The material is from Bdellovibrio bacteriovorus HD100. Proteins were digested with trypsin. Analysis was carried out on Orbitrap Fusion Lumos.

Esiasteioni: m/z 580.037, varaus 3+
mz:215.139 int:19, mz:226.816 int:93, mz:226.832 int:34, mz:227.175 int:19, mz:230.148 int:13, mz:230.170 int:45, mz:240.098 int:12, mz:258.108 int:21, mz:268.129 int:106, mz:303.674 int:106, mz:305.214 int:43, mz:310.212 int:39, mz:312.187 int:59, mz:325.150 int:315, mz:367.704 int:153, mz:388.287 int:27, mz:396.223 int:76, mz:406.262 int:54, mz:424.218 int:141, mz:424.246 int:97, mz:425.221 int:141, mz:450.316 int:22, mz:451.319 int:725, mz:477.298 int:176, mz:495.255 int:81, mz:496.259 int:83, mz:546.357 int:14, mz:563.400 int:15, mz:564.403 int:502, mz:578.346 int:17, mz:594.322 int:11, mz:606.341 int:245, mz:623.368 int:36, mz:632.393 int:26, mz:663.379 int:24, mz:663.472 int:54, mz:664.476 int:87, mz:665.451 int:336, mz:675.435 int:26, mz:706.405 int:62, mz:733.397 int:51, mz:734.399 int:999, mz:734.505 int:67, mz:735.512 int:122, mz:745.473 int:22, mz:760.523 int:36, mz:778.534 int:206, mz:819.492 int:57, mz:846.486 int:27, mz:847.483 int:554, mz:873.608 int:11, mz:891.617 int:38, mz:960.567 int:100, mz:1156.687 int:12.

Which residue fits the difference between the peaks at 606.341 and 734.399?
The gap amounts to 128.058; the matching residue is glutamine (Q) at residue mass 128.059.

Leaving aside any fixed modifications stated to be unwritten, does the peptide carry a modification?
Yes, record a TMTpro tag on the N-terminus and a TMTpro tag on K10.

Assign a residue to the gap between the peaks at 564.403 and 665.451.
The residue mass of threonine (T) is 101.048, which matches the gap of 101.048.

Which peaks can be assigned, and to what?
y1: 451.319
y2: 564.403
y3: 665.451
y4: 778.534
y5: 891.617
b1: 406.262
b2: 477.298
b3: 606.341
b4: 734.399
b5: 847.483
b6: 960.567
y4-H2O: 760.523
y5-H2O: 873.608
b8-H2O: 1156.687
a3: 578.346
a4: 706.405
a5: 819.492
internal-LT: 215.139
internal-II: 227.175
internal-EQ-H2O: 240.098
internal-EQ: 258.108
intact tag: 305.214

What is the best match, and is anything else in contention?
- [TMTpro]-TAEQIILTLK[TMTpro] (prob. 0.99)

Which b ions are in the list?
b1, b2, b3, b4, b5 and b6.

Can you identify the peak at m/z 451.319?
The signal at m/z 451.319 corresponds to y1, namely the last residue (K), charge 1+.